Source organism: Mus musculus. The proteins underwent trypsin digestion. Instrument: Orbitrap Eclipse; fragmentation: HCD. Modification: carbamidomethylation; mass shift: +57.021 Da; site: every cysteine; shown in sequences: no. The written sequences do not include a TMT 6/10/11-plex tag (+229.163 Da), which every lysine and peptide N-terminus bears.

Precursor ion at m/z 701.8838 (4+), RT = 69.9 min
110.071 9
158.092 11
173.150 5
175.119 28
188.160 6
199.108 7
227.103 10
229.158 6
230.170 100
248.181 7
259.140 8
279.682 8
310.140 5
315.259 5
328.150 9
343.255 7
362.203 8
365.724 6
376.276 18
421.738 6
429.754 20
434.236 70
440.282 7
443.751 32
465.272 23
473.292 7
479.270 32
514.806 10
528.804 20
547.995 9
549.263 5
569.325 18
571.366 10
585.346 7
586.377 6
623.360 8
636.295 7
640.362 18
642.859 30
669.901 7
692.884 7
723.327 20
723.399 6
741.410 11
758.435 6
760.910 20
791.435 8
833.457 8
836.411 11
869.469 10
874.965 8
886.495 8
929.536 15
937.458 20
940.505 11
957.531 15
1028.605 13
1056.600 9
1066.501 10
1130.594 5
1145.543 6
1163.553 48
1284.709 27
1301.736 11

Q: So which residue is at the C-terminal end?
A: Arginine, written R.

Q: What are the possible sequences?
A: AREATQAVLDKPETLSSDASTR - 99%

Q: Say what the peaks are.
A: y1 at 175.119 | y4 at 434.236 | y5 at 549.263 | y6 at 636.295 | y7 at 723.327 | y8 at 836.411 | y9 at 937.458 | y10 at 1066.501 | y11 at 1163.553 | y12 2+ at 760.910 | y14 2+ at 874.965 | b2 2+ at 229.158 | b5 at 758.435 | b6 at 886.495 | b6 2+ at 443.751 | b7 at 957.531 | b7 2+ at 479.270 | b8 at 1056.600 | b8 2+ at 528.804 | b9 2+ at 585.346 | b10 at 1284.709 | b10 2+ at 642.859 | b11 3+ at 547.995 | b13 3+ at 623.360 | y1-NH3 at 158.092 | y2-NH3 at 259.140 | y6-NH3 2+ at 310.140 | y11-H2O at 1145.543 | b2-NH3 at 440.282 | b3-NH3 at 569.325 | b4-NH3 at 640.362 | b5-NH3 at 741.410 | b6-NH3 at 869.469 | b7-NH3 at 940.505 | a7 at 929.536 | a8 at 1028.605 | int(PE-CO) at 199.108 | int(PE) at 227.103 | int(PET) at 328.150 | int(DK) at 473.292 | int(LDK) at 586.377 | tag ion at 230.170

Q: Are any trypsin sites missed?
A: The missed-cleavage count is 1, with no cut after R2.